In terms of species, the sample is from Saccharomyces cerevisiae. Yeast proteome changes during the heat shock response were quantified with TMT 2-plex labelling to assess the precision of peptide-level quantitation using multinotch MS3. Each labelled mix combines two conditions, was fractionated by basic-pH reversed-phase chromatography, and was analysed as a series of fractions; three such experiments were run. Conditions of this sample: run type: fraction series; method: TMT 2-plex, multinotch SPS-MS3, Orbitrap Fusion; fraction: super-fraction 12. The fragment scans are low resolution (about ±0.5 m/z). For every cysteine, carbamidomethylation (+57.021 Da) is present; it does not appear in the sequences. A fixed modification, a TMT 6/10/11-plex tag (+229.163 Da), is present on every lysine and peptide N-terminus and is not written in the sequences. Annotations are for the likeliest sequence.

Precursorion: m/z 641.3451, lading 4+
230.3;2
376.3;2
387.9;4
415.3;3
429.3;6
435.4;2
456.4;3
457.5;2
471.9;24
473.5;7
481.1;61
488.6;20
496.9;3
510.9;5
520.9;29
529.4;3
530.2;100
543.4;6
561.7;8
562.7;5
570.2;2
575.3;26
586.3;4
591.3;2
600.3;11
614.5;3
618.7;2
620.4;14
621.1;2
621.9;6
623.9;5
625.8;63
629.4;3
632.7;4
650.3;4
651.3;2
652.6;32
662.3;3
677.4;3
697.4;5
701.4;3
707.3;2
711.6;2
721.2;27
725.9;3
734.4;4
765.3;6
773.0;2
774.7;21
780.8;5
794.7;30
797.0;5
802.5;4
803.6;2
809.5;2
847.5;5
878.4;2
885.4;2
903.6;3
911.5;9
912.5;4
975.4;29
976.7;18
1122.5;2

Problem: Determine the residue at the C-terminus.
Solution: Arginine, R.

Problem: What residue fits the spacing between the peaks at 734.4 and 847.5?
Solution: The peaks are 113.1 apart, matching leucine or isoleucine (L/I) with residue mass 113.1.

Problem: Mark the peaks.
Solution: [(650.3, "y5"), (765.3, "y6 +D"), (878.4, "y7 +L"), (975.4, "y8 +P"), (488.6, "y8 2+"), (1122.5, "y9 +F"), (561.7, "y9 2+"), (677.4, "b4"), (734.4, "b5 +G"), (847.5, "b6 +L"), (652.6, "b8 2+ +VK"), (721.2, "b9 2+ +H"), (481.1, "b9 3+"), (794.7, "b10 2+ +F"), (530.2, "b10 3+"), (600.3, "b12 3+ +PL"), (651.3, "y5 M+1")]

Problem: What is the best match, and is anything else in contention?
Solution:
1. TVCSGLVKHFPLDAM(+15.99)QER (prob. 0.99)

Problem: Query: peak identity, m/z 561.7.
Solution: Assignment for m/z 561.7: y9 2+, i.e. the last 9 residues (FPLDAMQER), charge 2+.

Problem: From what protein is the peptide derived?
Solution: tRNA-aminoacylation cofactor ARC1 (ARC1, P46672), residues 243 to 260.

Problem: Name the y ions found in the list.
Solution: y5, y6, y7, y8 and y9.

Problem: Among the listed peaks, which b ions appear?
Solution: b4, b5, b6, b8, b9, b10 and b12.